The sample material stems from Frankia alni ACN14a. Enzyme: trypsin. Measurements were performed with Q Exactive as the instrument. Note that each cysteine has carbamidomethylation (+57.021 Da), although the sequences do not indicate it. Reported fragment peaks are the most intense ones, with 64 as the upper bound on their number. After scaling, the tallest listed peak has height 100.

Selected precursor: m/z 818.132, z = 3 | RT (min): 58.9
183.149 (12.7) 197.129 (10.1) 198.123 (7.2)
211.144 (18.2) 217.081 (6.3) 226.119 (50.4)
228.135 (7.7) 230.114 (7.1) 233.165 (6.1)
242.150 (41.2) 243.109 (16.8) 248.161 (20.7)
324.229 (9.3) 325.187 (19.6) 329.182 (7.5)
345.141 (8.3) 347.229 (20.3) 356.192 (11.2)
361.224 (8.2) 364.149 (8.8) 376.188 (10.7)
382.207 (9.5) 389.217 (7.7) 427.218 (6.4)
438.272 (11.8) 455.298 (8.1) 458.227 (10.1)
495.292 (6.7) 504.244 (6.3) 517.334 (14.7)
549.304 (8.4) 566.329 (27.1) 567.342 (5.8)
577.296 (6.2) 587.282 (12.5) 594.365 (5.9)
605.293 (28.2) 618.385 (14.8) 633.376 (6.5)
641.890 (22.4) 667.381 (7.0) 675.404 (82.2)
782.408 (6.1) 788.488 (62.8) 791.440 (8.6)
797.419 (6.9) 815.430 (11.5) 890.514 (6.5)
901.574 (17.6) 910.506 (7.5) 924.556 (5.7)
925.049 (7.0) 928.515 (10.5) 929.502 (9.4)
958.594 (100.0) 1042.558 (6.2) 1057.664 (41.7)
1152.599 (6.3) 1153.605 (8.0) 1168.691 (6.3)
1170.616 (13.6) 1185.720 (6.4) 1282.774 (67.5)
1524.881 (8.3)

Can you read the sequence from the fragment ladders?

The precursor's neutral mass is 2451.374 Da, given m/z 818.132 and charge 3+.

y series, read from the C-terminus, starting from water plus a proton (19.018):
y2 248.161: +229.143 = a gap that fits K + T (order open)
y3 347.229: +99.068 = V
y5 517.334: +170.105 = a gap that fits A + V, or G + L/I (order open)
y6 618.385: +101.051 = T
y7 675.404: +57.019 = G
y8 788.488: +113.084 = L/I
y9 901.574: +113.086 = L/I
y10 958.594: +57.020 = G
y11 1057.664: +99.070 = V
y12 1185.720: +128.056 = Q
y13 1282.774: +97.054 = P
y15 1524.881: +242.107 = a gap that fits E + L/I, or N + Q (order open)
The whole peptide (MH+) lies 927.50 above the last y ion, matching a stretch of undetermined residues

From a start of one proton (1.007), the b ions read from the N-terminal end:
b? 242.150: +241.143 = a gap that fits L/I + Q (order open)
b? 389.217: +147.067 = F
b? 504.244: +115.027 = D
b? 605.293: +101.049 = T
b? 815.430: +210.137 = a gap that fits L/I + P (order open)
b? 928.515: +113.085 = L/I
b? 1042.558: +114.043 = N
b? 1170.616: +128.058 = Q

Result: <gap 241.143>FDT<gap 210.137>LNQPQVGLLGT<gap 170.105>V<gap 229.143>, incomplete where a mass is shown. Any L could be I.

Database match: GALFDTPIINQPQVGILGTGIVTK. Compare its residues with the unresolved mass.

The gap of 241.143 is GAL, calculated 241.143.
The gap of 210.137 is PI, calculated 210.137.
The gap of 170.105 is GI, calculated 170.106.
The gap of 229.143 is TK, calculated 229.143.
The whole peptide comes to 2451.374 Da, against 2451.374 measured.

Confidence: 99%
Fragment matches:
m/z 183.149: int. PI-CO
m/z 198.123: int. QP-CO
m/z 211.144: int. PI
m/z 217.081: int. DT
m/z 226.119: int. QP
m/z 228.135: int. IN
m/z 242.150: b3
m/z 243.109: int. NQ
m/z 248.161: y2
m/z 324.229: int. PII
m/z 325.187: int. PQV
m/z 329.182: int. LGTG
m/z 347.229: y3
m/z 356.192: int. INQ
m/z 361.224: a4
m/z 364.149: int. FDT
m/z 376.188: int. LFD
m/z 382.207: int. PQVG
m/z 389.217: b4
m/z 427.218: int. DTPI
m/z 438.272: int. PIIN
m/z 495.292: int. PQVGI
m/z 504.244: b5
m/z 517.334: y5
m/z 566.329: int. PIINQ
m/z 577.296: a6
m/z 587.282: b6-H2O
m/z 605.293: b6
m/z 618.385: y6
m/z 633.376: y13-NH3++
m/z 641.890: y13++
m/z 675.404: y7
m/z 788.488: y8
m/z 797.419: b8-H2O
m/z 815.430: b8
m/z 901.574: y9
m/z 910.506: b9-H2O
m/z 924.556: y18++
m/z 925.049: y18++ iso1
m/z 928.515: b9
m/z 958.594: y10
m/z 1042.558: b10
m/z 1057.664: y11
m/z 1152.599: b11-H2O
m/z 1153.605: b11-H2O iso1
m/z 1168.691: y12-NH3
m/z 1170.616: b11
m/z 1185.720: y12
m/z 1282.774: y13
m/z 1524.881: y15